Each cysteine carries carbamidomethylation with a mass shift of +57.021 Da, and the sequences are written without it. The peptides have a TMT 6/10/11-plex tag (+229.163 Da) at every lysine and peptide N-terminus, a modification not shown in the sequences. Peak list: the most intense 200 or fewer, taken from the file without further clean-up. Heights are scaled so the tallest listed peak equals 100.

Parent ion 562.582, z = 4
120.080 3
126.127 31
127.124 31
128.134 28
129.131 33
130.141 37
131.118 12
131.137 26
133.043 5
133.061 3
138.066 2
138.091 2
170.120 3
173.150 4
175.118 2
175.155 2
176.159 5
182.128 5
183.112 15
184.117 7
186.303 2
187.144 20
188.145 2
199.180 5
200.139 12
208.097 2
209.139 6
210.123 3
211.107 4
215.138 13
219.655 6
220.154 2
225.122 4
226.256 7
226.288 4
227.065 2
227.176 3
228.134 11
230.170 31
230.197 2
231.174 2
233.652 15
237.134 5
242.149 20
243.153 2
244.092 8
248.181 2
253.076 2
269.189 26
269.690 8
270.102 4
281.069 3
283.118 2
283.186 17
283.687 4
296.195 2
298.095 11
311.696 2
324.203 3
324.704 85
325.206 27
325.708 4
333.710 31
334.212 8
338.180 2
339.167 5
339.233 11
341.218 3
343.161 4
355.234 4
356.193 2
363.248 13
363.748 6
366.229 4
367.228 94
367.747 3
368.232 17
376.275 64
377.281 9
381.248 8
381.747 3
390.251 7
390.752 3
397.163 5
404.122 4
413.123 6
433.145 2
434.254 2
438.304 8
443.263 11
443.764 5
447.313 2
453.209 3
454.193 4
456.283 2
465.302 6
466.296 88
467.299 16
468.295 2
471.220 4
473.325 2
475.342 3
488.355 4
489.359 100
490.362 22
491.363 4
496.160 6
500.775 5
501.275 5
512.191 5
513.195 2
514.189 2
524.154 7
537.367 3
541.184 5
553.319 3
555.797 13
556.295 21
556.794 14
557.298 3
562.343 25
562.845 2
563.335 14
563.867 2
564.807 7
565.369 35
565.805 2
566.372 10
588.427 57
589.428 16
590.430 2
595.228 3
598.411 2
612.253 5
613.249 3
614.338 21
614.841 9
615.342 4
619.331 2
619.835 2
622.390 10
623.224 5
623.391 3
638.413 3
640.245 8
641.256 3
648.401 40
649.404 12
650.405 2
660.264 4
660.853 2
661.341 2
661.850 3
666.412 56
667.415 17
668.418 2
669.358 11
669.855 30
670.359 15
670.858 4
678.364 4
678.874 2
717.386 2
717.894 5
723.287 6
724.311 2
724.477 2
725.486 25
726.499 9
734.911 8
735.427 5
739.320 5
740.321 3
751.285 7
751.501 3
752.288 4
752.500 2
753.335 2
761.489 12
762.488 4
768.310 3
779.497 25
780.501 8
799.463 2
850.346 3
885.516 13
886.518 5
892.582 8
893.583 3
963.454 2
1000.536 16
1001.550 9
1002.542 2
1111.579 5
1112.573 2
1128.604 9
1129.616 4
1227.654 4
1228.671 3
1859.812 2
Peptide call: HVVTLLQVQDCHVLK - 99%
Elemental formula: C95[13C]8H173N25[15N]2O26S
Monoisotopic mass: 2246.2975 Da
Bonds covered: 14 of 14
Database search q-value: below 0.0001
Neutral mass: 2246.299 Da
Assignments:
| m/z | ion |
|---|---|
| 126.13 | reporter ion |
| 127.12 | reporter ion |
| 128.13 | reporter ion |
| 129.13 | reporter ion |
| 130.14 | reporter ion |
| 131.14 | reporter ion |
| 133.04 | Imm-C(cam) |
| 187.14 | TL-CO internal |
| 188.15 | TL-CO internal+i |
| 199.18 | LL-CO internal |
| 200.14 | QV-CO internal |
| 209.14 | HV-CO internal |
| 215.14 | TL internal |
| 227.18 | LL internal |
| 228.13 | QV internal |
| 230.17 | intact tag |
| 231.17 | intact tag+i |
| 233.65 | b2^2 |
| 237.13 | HV internal |
| 242.15 | LQ internal |
| 243.15 | LQ internal+i |
| 244.09 | QD internal |
| 270.10 | CH-CO internal |
| 283.19 | b3^2 |
| 283.69 | b3^2+i |
| 298.10 | CH internal |
| 324.70 | b4-H2O^2 |
| 325.21 | b4-H2O^2+i |
| 325.71 | b4-H2O^2+2i |
| 333.71 | b4^2 |
| 334.21 | b4^2+i |
| 339.23 | a1 |
| 341.22 | LQV internal |
| 343.16 | VQD internal |
| 355.23 | LLQ internal |
| 356.19 | QVQ internal |
| 363.25 | y4^2 |
| 363.75 | y4^2+i |
| 367.23 | b1 |
| 368.23 | b1+i |
| 376.28 | y1 |
| 377.28 | y1+i |
| 381.25 | b5-H2O^2 |
| 381.75 | b5-H2O^2+i |
| 390.25 | b5^2 |
| 390.75 | b5^2+i |
| 397.16 | CHV internal |
| 404.12 | QDC internal |
| 413.12 | DCH internal |
| 438.30 | a2 |
| 443.26 | y5^2 |
| 443.76 | y5^2+i |
| 456.28 | TLLQ internal |
| 466.30 | b2 |
| 467.30 | b2+i |
| 471.22 | QVQD internal |
| 489.36 | y2 |
| 490.36 | y2+i |
| 491.36 | y2+2i |
| 500.78 | y6^2 |
| 501.28 | y6^2+i |
| 512.19 | DCHV internal |
| 513.20 | DCHV internal+i |
| 537.37 | a3 |
| 541.18 | QDCH internal |
| 555.80 | y7-H2O^2 |
| 556.30 | y7-NH3^2 |
| 556.79 | y7-NH3^2+i |
| 557.30 | y7-NH3^2+2i |
| 564.81 | y7^2 |
| 565.37 | b3 |
| 566.37 | b3+i |
| 588.43 | y3 |
| 589.43 | y3+i |
| 590.43 | y3+2i |
| 614.34 | y8^2 |
| 614.84 | y8^2+i |
| 615.34 | y8^2+2i |
| 638.41 | a4 |
| 648.40 | b4-H2O |
| 649.40 | b4-H2O+i |
| 650.41 | b4-H2O+2i |
| 666.41 | b4 |
| 667.42 | b4+i |
| 668.42 | b4+2i |
| 669.36 | y9-H2O^2 |
| 669.86 | y9-NH3^2 |
| 670.36 | y9-NH3^2+i |
| 670.86 | y9-NH3^2+2i |
| 678.36 | y9^2 |
| 725.49 | y4 |
| 734.91 | y10^2 |
| 751.50 | a5 |
| 752.50 | a5+i |
| 761.49 | b5-H2O |
| 762.49 | b5-H2O+i |
| 779.50 | b5 |
| 780.50 | b5+i |
| 885.52 | y5 |
| 886.52 | y5+i |
| 892.58 | b6 |
| 893.58 | b6+i |
| 1000.54 | y6 |
| 1111.58 | y7-NH3 |
| 1112.57 | y7-NH3+i |
| 1128.60 | y7 |
| 1129.62 | y7+i |

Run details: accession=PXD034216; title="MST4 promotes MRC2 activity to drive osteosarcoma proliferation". The origin of the sample is Homo sapiens. Sample conditions: strain: SaOS-2; material: osteosarcoma cells; tmt mix: MST4 overexpression and empty vector control, three replicates each. Peptides were produced with trypsin as the protease. Instrument: Orbitrap Fusion, HCD.